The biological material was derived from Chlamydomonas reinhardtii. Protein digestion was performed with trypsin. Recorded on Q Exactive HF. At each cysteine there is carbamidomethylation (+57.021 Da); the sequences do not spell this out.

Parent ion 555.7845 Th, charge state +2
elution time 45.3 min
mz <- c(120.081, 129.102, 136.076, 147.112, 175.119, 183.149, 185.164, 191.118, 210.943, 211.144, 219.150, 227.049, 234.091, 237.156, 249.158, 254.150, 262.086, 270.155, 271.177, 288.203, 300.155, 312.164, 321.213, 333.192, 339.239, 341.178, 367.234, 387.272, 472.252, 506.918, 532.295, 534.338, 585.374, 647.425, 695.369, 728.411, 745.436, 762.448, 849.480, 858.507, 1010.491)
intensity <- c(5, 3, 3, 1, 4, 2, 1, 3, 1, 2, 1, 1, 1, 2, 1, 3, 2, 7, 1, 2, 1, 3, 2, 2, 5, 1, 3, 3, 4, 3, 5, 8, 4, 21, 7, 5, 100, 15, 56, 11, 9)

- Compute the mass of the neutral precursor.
  M = (m/z − 1.00728) × 2 = 1109.554 Da.

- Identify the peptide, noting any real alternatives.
  - TCSDLFVLR - firm, 99%

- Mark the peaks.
  175.119: y1, 288.203: y2, 387.272: y3, 534.338: y4, 647.425: y5, 762.448: y6, 849.480: y7, 262.086: b2, 271.177: y2-NH3, 234.091: a2, 120.081: Imm-F